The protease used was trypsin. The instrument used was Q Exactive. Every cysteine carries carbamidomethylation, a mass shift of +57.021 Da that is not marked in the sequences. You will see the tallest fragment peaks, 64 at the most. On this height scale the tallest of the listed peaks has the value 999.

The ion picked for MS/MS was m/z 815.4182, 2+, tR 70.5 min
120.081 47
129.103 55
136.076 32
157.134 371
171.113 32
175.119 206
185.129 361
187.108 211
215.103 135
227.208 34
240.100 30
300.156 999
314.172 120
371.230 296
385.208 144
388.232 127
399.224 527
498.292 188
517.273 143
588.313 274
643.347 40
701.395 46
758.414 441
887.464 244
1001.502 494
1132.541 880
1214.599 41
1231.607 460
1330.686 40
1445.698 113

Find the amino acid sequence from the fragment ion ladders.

The precursor at m/z 815.4182, charge 2+, has a neutral mass of 1628.822 Da.

y ions in order from the C-terminus, measured from water plus a proton (19.018):
y1 175.119: +156.101 = R
y3 388.232: +213.113 = possibly G + R, or N + V
y4 517.273: +129.041 = E
y5 588.313: +71.040 = A
y6 701.395: +113.082 = L/I
y7 758.414: +57.019 = G
y8 887.464: +129.050 = E
y9 1001.502: +114.038 = N
y10 1132.541: +131.039 = M
y11 1231.607: +99.066 = V
y12 1330.686: +99.079 = V
y13 1445.698: +115.012 = D
Beyond the last y ion, up to the whole peptide (MH+): 184.13 = possibly A + L/I

b series, N-terminal residue first, counted from a proton (1.007):
b2 185.129: +184.122 = possibly A + L/I
b3 300.156: +115.027 = D
b4 399.224: +99.068 = V
b5 498.292: +99.068 = V

Partial sequence: <gap 184.122>DVVMNEGLAE<gap 213.113>R. Mass does not tell L from I, so L stands for either.

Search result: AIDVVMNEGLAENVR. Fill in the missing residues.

184.122: AI, 184.121 by calculation
213.113: NV, 213.111 by calculation
Total: 1628.819 Da calculated, 1628.822 Da from the precursor.

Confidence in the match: secure
Fragment assignments:
175.119: y1
388.232: y3
517.273: y4
588.313: y5
701.395: y6
758.414: y7
887.464: y8
1001.502: y9
1132.541: y10
1231.607: y11
1330.686: y12
1445.698: y13
185.129: b2
300.156: b3
399.224: b4
498.292: b5
157.134: a2
371.230: a4
171.113: internal-GL
187.108: internal-DV-CO
215.103: internal-DV
314.172: internal-DVV